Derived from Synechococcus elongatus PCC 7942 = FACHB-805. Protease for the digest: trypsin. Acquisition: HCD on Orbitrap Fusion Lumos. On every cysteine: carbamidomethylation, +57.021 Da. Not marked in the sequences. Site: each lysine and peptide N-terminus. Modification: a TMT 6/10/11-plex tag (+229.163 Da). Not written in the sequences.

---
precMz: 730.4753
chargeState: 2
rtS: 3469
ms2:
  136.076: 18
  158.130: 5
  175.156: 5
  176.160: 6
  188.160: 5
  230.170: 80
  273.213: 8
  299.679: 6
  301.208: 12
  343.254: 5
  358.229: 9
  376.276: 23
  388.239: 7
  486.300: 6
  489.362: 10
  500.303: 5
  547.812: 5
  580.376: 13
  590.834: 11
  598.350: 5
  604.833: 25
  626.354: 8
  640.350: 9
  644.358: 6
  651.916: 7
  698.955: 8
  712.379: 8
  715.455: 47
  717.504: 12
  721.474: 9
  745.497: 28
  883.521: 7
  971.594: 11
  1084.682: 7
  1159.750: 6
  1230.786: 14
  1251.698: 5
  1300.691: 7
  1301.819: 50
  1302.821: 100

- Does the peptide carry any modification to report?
  No, none to report.

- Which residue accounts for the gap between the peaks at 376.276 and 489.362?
  Difference 113.086, in line with leucine or isoleucine (L/I) (residue mass 113.084).

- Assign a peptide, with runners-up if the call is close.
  {"ASKPEIK": "99%"}

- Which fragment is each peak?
  230.17 -> tag ion, 273.21 -> a1, 301.21 -> b1, 358.23 -> y4^2, 376.28 -> y1, 388.24 -> b2, 486.30 -> b5^2, 489.36 -> y2, 580.38 -> y6^2, 715.46 -> y4, 717.50 -> a3, 721.47 -> prec-H2O^2, 745.50 -> b3, 971.59 -> b5, 1084.68 -> b6, 1159.75 -> y6